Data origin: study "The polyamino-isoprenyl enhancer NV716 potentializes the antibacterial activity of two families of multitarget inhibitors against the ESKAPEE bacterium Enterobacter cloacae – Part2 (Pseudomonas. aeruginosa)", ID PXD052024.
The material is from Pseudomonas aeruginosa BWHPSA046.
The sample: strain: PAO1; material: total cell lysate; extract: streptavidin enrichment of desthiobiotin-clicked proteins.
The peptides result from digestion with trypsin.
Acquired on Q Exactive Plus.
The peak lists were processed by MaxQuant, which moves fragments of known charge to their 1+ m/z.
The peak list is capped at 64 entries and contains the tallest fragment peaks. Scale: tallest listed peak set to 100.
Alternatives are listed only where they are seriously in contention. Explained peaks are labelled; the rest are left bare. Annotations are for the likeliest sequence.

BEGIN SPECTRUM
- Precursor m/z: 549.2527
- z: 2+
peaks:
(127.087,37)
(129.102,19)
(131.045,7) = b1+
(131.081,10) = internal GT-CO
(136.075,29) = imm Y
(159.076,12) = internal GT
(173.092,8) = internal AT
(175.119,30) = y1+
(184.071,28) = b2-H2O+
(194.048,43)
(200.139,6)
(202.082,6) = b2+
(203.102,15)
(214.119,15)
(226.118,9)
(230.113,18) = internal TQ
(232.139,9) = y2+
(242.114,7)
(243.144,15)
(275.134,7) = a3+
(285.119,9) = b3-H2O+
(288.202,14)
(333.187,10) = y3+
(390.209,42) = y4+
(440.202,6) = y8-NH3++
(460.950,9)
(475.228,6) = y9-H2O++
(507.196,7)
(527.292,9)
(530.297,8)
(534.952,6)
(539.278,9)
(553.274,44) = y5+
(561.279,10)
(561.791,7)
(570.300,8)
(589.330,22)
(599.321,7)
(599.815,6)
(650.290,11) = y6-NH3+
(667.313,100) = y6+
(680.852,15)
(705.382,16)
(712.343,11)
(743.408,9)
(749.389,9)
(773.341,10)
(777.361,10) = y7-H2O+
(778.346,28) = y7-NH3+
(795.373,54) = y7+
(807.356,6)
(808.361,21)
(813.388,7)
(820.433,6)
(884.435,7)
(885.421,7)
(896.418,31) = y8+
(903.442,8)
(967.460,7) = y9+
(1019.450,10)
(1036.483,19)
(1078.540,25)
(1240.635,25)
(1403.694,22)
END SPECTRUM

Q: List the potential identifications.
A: [+43.0058]-SATQNYGTGR
Reliability: probable, 90%